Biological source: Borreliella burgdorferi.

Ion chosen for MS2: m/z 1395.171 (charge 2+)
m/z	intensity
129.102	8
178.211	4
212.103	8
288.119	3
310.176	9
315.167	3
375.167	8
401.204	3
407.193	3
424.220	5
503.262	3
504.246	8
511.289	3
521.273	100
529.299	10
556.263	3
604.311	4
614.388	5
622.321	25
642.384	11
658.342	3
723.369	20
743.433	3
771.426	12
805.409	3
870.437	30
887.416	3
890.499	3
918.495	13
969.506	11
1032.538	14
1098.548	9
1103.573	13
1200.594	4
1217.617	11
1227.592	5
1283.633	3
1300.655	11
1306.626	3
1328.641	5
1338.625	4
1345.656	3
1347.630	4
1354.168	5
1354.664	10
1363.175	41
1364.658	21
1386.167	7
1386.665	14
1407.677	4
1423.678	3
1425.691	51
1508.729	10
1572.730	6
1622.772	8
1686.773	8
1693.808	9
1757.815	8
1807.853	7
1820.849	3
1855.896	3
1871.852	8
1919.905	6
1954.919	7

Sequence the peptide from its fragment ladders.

The precursor at m/z 1395.171 with charge 2+ has a neutral mass of 2788.327 Da.

Series: y; read from: C-terminus; start: water plus a proton (19.018):
y2 310.176: +291.158 = perhaps K + Y (order unknown)
y3 424.220: +114.044 = N
y4 521.273: +97.053 = P
y5 622.321: +101.048 = T
y6 723.369: +101.048 = T
y7 870.437: +147.068 = F
y8 969.506: +99.069 = V
y9 1098.548: +129.042 = E
y10 1227.592: +129.044 = E
y11 1328.641: +101.049 = T
y12 1425.691: +97.050 = P
y13 1572.730: +147.039 = M(+15.99)
y14 1686.773: +114.043 = N
y15 1757.815: +71.042 = A
y16 1871.852: +114.037 = N
What is left from the last y ion to MH+: 917.48 = residues left unassigned

The b series goes from the N-terminus, and its starting value is a proton (1.007):
b(n) 529.299: +528.292 = residues left unassigned
b(n) 642.384: +113.085 = L/I
b(n) 771.426: +129.042 = E
b(n) 918.495: +147.069 = F
b(n) 1032.538: +114.043 = N
b(n) 1103.573: +71.035 = A
b(n) 1217.617: +114.044 = N
b(n) 1364.658: +147.041 = M(+15.99)
b(n) 1820.849: +456.191 = residues left unassigned
b(n) 1919.905: +99.056 = V

The steps fix <528.292>LEFNANM[Oxidation]PTEEVFTTPN<291.158>, where a mass stands for residues that they leave open. Leu and Ile weigh the same, so both are written L.

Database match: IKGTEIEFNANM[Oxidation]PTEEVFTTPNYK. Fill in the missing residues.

528.292 Da is IKGTE, whose residues add up to 528.291.
291.158 Da is YK, whose residues add up to 291.158.
The whole peptide comes to 2788.327 Da, against 2788.327 measured.

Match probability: 0.99
Fragment ions: 129.102 -> y1-H2O, 212.103 -> internal-PN, 288.119 -> internal-GTE, 310.176 -> y2, 375.167 -> internal-PNY, 401.204 -> internal-GTEI, 407.193 -> y3-NH3, 424.220 -> y3, 503.262 -> y4-H2O, 504.246 -> y4-NH3, 511.289 -> b5-H2O, 521.273 -> y4, 529.299 -> b5, 556.263 -> internal-PTEEV, 604.311 -> y5-H2O, 614.388 -> a6, 622.321 -> y5, 642.384 -> b6, 723.369 -> y6, 743.433 -> a7, 771.426 -> b7, 870.437 -> y7, 890.499 -> a8, 918.495 -> b8, 969.506 -> y8, 1032.538 -> b9, 1098.548 -> y9, 1103.573 -> b10, 1200.594 -> b11-NH3, 1217.617 -> b11, 1227.592 -> y10, 1300.655 -> b12-CH4SO, 1306.626 -> y23-CH4SO²⁺, 1328.641 -> y11, 1338.625 -> y23²⁺, 1347.630 -> b12-NH3, 1363.175 -> p-CH4SO²⁺, 1364.658 -> b12, 1386.167 -> p-H2O²⁺, 1386.665 -> p-NH3²⁺, 1407.677 -> y12-H2O, 1425.691 -> y12, 1508.729 -> y13-CH4SO, 1572.730 -> y13, 1622.772 -> y14-CH4SO, 1686.773 -> y14, 1693.808 -> y15-CH4SO, 1757.815 -> y15, 1807.853 -> y16-CH4SO, 1820.849 -> b16, 1855.896 -> b17-CH4SO, 1871.852 -> y16, 1919.905 -> b17, 1954.919 -> y17-CH4SO